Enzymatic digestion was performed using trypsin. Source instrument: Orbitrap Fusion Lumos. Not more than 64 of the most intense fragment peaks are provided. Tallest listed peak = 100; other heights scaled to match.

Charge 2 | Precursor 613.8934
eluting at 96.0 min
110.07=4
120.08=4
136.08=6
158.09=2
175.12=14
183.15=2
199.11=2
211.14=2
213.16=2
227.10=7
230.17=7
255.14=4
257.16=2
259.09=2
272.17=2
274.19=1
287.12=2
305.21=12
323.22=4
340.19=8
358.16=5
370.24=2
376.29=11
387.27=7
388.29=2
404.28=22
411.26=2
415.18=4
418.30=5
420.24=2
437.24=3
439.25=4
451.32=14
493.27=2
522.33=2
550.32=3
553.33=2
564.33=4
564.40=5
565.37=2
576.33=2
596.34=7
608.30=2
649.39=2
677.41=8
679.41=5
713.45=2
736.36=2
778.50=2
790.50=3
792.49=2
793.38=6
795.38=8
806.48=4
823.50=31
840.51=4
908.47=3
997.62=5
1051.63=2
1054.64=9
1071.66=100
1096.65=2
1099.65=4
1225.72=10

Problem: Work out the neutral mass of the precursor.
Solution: 1225.772 Da, obtained as 2 × (m/z − 1.00728).

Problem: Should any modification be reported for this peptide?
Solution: Yes. Reportable: a TMTpro tag on the N-terminus.

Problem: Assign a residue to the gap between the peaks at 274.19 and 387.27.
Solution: They sit 113.08 apart, and that matches leucine or isoleucine (L/I) (residue mass 113.08).

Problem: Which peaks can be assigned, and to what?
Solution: 158.09 y1-NH3, 175.12 y1, 257.16 y2-NH3, 274.19 y2, 305.21 cleaved tag, 340.19 int LPE, 370.24 y3-NH3, 376.29 a1, 387.27 y3, 404.28 b1, 437.24 int PLPE, 439.25 int PELV, 550.32 int PLPEL, 596.34 y5-NH3, 649.39 int PLPELV, 806.48 y7-NH3, 823.50 y7, 840.51 b5

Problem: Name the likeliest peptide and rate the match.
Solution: [+304.2071]-VPLPELVR
Conf.: high, 95%

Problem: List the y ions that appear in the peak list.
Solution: y1, y2, y3 and y7.

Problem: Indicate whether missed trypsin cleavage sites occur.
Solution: Zero.

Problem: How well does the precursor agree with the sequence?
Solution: Expected m/z 613.8932; deviation +0.3 ppm.

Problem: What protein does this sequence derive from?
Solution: Ubiquitin carboxyl-terminal hydrolase 5 (Usp5, P56399), residues 517 to 524.